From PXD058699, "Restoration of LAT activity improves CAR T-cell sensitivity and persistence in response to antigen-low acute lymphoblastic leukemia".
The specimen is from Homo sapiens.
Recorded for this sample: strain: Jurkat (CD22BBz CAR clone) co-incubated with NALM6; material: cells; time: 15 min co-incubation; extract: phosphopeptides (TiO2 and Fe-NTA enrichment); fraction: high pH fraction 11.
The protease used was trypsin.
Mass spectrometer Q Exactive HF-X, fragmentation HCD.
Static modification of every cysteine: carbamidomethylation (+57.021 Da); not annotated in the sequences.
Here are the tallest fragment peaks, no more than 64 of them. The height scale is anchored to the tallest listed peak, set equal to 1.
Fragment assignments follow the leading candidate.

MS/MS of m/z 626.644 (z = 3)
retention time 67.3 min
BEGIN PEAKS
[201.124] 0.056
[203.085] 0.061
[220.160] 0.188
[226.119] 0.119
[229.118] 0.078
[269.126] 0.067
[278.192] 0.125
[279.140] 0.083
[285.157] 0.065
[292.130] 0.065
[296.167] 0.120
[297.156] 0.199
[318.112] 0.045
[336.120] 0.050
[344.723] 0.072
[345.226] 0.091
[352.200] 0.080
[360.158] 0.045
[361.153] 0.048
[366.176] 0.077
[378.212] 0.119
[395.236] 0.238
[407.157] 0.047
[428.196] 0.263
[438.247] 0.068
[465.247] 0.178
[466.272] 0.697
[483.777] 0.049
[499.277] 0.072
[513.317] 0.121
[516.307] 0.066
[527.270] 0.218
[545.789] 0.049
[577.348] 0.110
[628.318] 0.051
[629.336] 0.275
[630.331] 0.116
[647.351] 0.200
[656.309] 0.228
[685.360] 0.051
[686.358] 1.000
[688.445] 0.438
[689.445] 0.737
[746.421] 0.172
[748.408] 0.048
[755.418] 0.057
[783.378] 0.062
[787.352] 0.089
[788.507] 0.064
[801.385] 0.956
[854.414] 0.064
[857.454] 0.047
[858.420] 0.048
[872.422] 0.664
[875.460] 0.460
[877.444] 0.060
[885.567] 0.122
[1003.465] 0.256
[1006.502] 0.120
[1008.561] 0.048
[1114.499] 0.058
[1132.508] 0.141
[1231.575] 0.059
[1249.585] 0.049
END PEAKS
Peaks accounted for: [(201.124, "internal VE-28"), (203.085, "internal AM"), (220.160, "b2"), (226.119, "internal PGA"), (229.118, "internal VE"), (279.140, "y2-17"), (292.130, "internal GYA"), (296.167, "y2"), (297.156, "internal PGAA"), (318.112, "internal MAD"), (336.120, "internal DGY"), (360.158, "internal MVE"), (378.212, "y3-17"), (395.236, "y3"), (407.157, "internal ADGY"), (428.196, "y8-17^2"), (466.272, "y4"), (499.277, "b6-17"), (516.307, "b6"), (527.270, "internal PGAAMV"), (629.336, "y5"), (630.331, "b7-17"), (647.351, "b7"), (686.358, "y6"), (746.421, "b8"), (783.378, "y7-18"), (801.385, "y7"), (854.414, "y8-18"), (857.454, "b9-18"), (872.422, "y8"), (875.460, "b9"), (1003.465, "y9"), (1006.502, "b10"), (1114.499, "y10-18"), (1132.508, "y10"), (1231.575, "y11"), (1249.585, "b13")]
Possible sequences:
* SK[+4.0251]PGAAMVEMADGYAVDR[+6.0201] (confidence 99%)
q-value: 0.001; From protein: Heterogeneous nuclear ribonucleoprotein L (HNRNPL, P14866); Residues: 417-434; Precursor neutral mass: 1876.910 Da